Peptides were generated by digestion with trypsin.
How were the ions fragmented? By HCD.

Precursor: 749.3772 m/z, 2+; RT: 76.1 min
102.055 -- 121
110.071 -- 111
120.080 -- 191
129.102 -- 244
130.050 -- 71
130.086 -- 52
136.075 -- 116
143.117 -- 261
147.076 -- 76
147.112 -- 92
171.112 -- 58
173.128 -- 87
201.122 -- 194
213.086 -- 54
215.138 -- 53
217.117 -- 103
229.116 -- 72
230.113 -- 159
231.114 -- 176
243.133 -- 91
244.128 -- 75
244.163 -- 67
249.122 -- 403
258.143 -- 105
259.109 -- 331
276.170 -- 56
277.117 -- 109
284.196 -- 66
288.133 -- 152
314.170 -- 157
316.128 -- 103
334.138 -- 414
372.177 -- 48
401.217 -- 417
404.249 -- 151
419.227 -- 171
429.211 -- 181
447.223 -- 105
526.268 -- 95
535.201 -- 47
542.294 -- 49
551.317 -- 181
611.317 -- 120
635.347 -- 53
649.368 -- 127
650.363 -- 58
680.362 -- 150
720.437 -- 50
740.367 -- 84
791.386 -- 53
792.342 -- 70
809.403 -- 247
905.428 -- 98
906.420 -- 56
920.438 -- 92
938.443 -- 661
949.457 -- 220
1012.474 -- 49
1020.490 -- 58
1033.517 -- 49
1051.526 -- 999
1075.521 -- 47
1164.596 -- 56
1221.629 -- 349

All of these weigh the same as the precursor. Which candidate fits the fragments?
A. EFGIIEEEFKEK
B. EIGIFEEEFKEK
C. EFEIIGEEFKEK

A, namely EFGIIEEEFKEK.

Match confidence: very high, 99%
Assigned peaks: a1 at 102.055; immonium F at 120.080; y1-H2O at 129.102; y1-NH3 at 130.086; int. GI-CO at 143.117; y1 at 147.112; int. GI at 171.112; int. IE-CO at 215.138; int. IE at 243.133; a2 at 249.122; y2-H2O at 258.143; b2-H2O at 259.109; int. FK at 276.170; b2 at 277.117; int. GII at 284.196; b3-H2O at 316.128; b3 at 334.138; int. IEE at 372.177; y3 at 404.249; a4 at 419.227; b4-H2O at 429.211; b4 at 447.223; y8++ at 526.268; int. EEEF at 535.201; b5-H2O at 542.294; y4 at 551.317; y10++ at 611.317; y5 at 680.362; prec-H2O++ at 740.367; y6-H2O at 791.386; y6 at 809.403; y7-H2O at 920.438; y7 at 938.443; y8-H2O at 1033.517; y8 at 1051.526; y9 at 1164.596; y10 at 1221.629